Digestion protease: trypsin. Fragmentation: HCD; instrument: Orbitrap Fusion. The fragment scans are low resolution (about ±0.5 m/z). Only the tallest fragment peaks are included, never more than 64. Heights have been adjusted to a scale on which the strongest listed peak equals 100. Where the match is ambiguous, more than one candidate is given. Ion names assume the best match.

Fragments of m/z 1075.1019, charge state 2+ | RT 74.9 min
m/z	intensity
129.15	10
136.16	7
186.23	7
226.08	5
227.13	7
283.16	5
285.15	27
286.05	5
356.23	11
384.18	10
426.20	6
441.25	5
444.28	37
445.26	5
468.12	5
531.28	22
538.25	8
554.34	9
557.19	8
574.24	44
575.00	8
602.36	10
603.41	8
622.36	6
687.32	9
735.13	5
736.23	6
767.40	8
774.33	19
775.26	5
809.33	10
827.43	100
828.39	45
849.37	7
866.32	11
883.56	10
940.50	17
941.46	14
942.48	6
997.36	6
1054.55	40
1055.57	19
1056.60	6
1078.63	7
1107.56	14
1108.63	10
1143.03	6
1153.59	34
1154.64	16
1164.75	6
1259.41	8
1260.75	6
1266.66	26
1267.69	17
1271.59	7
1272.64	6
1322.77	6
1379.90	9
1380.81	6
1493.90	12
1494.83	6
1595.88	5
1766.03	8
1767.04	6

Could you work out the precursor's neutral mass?
Evaluating 2 × (m/z − 1.00728) gives 2148.189 Da.

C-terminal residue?
Lysine, written K.

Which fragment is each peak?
{"444.28": "y4", "531.28": "y5", "602.36": "y6", "827.43": "y8", "940.50": "y9", "1054.55": "y10", "1153.59": "y11", "1266.66": "y12", "1379.90": "y13", "1493.90": "y14", "1766.03": "y17", "285.15": "b3", "384.18": "b4", "441.25": "b5", "1322.77": "b13", "129.15": "y1-H2O", "426.20": "y4-H2O", "809.33": "y8-H2O", "538.25": "b6-NH3", "866.32": "b9-NH3", "1078.63": "b11-NH3", "356.23": "a4", "883.56": "b9 or y17²⁺", "445.26": "y4 M+1", "828.39": "y8 M+1", "1055.57": "y10 M+1", "1154.64": "y11 M+1", "1267.69": "y12 M+1", "1380.81": "y13 M+1", "1494.83": "y14 M+1", "1767.04": "y17 M+1"}

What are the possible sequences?
* VANVGNTNLLVNIPQASPSLK: almost certain

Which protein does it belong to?
GATA-type domain-containing protein (XELAEV_18006614mg, A0A974E1G0), residues 261 to 281 (not unique: other genes encoding it, 2).

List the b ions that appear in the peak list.
b3, b4, b5 and b13.

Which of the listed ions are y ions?
y4, y5, y6, y8, y9, y10, y11, y12, y13, y14 and y17.